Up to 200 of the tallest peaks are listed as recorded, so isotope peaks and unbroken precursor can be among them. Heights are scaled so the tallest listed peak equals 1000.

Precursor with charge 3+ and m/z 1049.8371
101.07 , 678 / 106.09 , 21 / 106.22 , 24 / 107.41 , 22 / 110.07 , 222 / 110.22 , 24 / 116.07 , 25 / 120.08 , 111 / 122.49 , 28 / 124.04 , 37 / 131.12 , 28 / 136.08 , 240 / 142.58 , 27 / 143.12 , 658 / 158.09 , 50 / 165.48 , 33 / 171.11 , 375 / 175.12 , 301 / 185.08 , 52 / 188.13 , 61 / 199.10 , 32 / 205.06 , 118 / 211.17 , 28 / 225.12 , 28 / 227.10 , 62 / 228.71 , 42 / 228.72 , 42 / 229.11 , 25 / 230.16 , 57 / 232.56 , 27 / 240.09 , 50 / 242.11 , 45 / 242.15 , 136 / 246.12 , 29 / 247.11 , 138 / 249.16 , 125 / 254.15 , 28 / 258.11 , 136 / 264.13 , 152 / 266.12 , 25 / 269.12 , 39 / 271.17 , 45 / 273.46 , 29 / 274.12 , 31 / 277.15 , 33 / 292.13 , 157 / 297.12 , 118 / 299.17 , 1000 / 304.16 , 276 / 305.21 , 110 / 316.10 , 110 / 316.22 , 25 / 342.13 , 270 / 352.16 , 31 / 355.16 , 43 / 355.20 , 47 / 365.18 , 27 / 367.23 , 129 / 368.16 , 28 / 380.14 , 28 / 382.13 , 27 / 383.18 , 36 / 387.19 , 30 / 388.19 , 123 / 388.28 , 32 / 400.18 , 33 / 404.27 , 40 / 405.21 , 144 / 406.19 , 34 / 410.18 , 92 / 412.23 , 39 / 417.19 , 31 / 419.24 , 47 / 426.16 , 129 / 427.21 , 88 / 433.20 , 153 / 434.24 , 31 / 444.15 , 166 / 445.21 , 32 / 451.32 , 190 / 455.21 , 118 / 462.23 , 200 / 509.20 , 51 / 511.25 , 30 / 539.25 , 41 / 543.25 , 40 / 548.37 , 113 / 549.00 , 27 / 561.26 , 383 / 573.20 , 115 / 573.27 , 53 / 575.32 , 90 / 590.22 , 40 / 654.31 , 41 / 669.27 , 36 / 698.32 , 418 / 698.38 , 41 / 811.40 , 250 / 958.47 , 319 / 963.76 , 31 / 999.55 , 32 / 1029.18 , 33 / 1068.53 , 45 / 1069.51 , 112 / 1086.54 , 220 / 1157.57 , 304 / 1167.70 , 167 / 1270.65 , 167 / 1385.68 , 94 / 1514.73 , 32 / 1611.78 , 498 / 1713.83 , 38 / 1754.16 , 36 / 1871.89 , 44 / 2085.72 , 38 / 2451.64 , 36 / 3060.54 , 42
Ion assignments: y1 +R = 175.12, y2 +E = 304.16, y3 +E = 433.20, y4 +Q = 561.26, y5 +H = 698.32, y6 +L = 811.40, y7 +F = 958.47, y8 +Q = 1086.54, y9 +A = 1157.57, y10 +I = 1270.65, y11 +D = 1385.68, y12 +E = 1514.73, y13 +P = 1611.78, b2 +GI = 171.11, b3 +Q = 299.17, b4 +Y = 462.23, b5 +L = 575.32, y1-NH3 = 158.09, y4-H2O = 543.25, y8-H2O = 1068.53, y8-NH3 = 1069.51, b4-NH3 = 445.21, a2 = 143.12, a3 = 271.17, a4 = 434.24, int GM[+15.9949] = 205.06, int IQ = 242.15, int QE = 258.11, int QY-CO = 264.13, int QY = 292.13, int PED = 342.13, int IQY = 405.21, int PEDI = 455.21, int PEDIAQ = 654.31, Q immonium = 101.07, H immonium = 110.07, F immonium = 120.08, Y immonium = 136.08
Top candidate: GIQYLQEQGM[+15.9949]LGTTPEDIAQFLHQEER
Confidence in the match: confident
Mods: oxidation on M10 | Formula: C136H211N37O47S | Error: -2.7 ppm | Cleavages seen: 17 of 26 | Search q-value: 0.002 | Protein match: Brefeldin A-inhibited guanine nucleotide-exchange protein 1 (ARFGEF1, Q9Y6D6) | Taxon: Homo sapiens | Order not shown by the fragments: G1-I2, Q6-T14

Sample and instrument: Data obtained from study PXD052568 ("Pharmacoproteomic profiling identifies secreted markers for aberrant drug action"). Sample from Homo sapiens. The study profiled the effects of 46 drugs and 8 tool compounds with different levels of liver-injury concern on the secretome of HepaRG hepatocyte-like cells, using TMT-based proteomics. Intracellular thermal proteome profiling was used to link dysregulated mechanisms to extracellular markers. Secretome or cell samples prepared by SP3 with trypsin/LysC digestion, TMT or TMTpro labelling, and high-pH reversed-phase fractionation. Nano-LC C18 (50 cm) separation, data-dependent HCD on Q Exactive or Orbitrap Fusion Lumos. The sample: strain: HepaRG. Proteolysis: trypsin.